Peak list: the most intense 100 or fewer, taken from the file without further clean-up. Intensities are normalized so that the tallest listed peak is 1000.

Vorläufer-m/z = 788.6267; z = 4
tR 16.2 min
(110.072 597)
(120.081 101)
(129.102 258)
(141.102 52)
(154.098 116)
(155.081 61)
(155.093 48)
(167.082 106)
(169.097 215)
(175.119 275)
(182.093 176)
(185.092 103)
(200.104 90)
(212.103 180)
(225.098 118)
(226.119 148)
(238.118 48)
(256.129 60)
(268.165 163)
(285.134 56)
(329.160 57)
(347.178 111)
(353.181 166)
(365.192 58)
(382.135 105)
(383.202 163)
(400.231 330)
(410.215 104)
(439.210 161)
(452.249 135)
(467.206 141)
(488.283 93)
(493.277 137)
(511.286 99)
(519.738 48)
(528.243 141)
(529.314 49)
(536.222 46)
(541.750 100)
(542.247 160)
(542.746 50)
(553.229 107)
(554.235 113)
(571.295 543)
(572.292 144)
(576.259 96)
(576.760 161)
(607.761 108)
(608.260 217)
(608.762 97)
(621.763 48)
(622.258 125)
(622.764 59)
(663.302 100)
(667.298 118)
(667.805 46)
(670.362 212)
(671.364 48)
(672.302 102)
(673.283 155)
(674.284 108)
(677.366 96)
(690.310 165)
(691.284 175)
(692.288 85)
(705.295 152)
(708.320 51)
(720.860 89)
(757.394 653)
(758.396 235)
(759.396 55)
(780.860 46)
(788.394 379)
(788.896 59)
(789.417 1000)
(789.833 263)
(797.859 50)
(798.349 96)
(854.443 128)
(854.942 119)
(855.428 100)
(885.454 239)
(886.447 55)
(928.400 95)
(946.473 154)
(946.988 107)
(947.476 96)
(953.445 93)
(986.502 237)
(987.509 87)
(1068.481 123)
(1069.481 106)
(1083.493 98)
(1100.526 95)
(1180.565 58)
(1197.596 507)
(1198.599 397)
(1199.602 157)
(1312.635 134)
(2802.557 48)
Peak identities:
175.119  y1 +R
400.231  y3 +PQ
571.295  y5 +GN
670.362  y6 +V
757.394  y7 +S
885.454  y8 +Q
986.502  y9 +T
1100.526  y10 +N
1197.596  y11 +P
1312.635  y12 +D
720.860  y13^2 +K
854.443  y16^2 +PAV
946.473  y18^2 +PS
200.104  b2 +QA
347.178  b3 +F
708.320  b6 +HSH
1083.493  b20^2
383.202  y3-NH3
1180.565  y11-NH3
182.093  b2-H2O
329.160  b3-H2O
467.206  b4-NH3
554.235  b5-NH3
690.310  b6-H2O
691.284  b6-NH3
541.750  b10-H2O^2
542.247  b10-NH3^2
621.763  b11-H2O^2
622.258  b11-NH3^2
797.859  b15-H2O^2
798.349  b15-NH3^2
141.102  internal PA-CO
155.081  internal PG
167.082  internal PS-H2O
169.097  internal PA
185.092  internal PS
212.103  internal PN
225.098  internal HS
226.119  internal PQ
238.118  internal PGT-H2O
256.129  internal PGT
268.165  internal PAV
285.134  internal FH
353.181  internal PSPA
452.249  internal PSPAV
511.286  internal PAVKD
528.243  internal PNTQS
110.072  Imm-H
120.081  Imm-F
542.746  b10-NH3^2 M+1
622.764  b11-NH3^2 M+1
671.364  y6 M+1
692.288  b6-NH3 M+1
758.396  y7 M+1
759.396  y7 M+2
854.942  y16^2 M+1
987.509  y9 M+1
1198.599  y11 M+1
1199.602  y11 M+2
Peptide call: QAFHSHPGTHC[+57.0215]PSPAVKDPNTQSVGNPQR
Estimated probability: 99%
PTMs: carbamidomethylation on C11
Elemental formula: C133H203N45O43S
Intensity explained: 63%
Bond coverage: 16 of 28
Protein match: GTPase Era, mitochondrial (ERAL1, O75616)
Neutral mass: 3150.478 Da
Stretches of unproven order: Q1-A2, H4-H6, P7-C11, P12-S13, P14-V16, G25-N26, P27-Q28

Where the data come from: Organism(s): Homo sapiens. Conditions of this sample: strain: HEK293T; material: cells; genotype: control shRNA; treatment: RAD52-FLAG bait; extract: anti-FLAG immunoprecipitation. Enzyme: trypsin. Fragmentation by HCD; spectra measured on Q Exactive.